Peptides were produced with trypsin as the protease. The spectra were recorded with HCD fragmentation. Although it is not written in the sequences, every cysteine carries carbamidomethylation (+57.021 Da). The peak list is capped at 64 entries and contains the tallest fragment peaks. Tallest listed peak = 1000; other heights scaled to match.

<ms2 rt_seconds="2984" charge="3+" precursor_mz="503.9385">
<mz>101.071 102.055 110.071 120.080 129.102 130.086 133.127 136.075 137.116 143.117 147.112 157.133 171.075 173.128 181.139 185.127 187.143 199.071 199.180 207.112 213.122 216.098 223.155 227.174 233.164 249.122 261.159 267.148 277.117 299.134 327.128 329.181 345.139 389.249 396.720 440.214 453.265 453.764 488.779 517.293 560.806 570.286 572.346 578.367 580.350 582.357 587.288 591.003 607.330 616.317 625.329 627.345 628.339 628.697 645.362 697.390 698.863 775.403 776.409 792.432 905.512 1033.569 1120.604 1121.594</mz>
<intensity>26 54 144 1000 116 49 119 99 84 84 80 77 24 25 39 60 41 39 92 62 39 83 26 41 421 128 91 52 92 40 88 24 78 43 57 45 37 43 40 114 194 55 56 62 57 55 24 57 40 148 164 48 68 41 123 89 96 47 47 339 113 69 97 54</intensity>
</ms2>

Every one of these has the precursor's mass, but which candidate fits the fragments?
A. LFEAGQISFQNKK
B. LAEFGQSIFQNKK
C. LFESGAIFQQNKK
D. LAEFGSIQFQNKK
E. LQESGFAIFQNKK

C, sequence LFESGAIFQQNKK.

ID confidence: 0.99
Annotated peaks: 101.071 (Q immonium); 102.055 (E immonium); 120.080 (F immonium); 129.102 (y1-H2O); 130.086 (y1-NH3); 147.112 (y1); 157.133 (internal AI-CO); 185.127 (internal AI); 216.098 (internal SGA); 233.164 (a2); 249.122 (internal FE-CO); 261.159 (b2); 277.117 (internal FE); 329.181 (internal SGAI); 345.139 (internal ESGA); 389.249 (y3); 396.720 (y6 2+); 453.265 (y7 2+); 488.779 (y8 2+); 517.293 (y9 2+); 560.806 (y10 2+); 616.317 (y11-H2O 2+); 625.329 (y11 2+); 628.339 (y5-NH3); 645.362 (y5); 698.863 (y12 2+); 775.403 (y6-NH3); 776.409 (y6-NH3 M+1); 792.432 (y6); 905.512 (y7); 1033.569 (y9); 1120.604 (y10)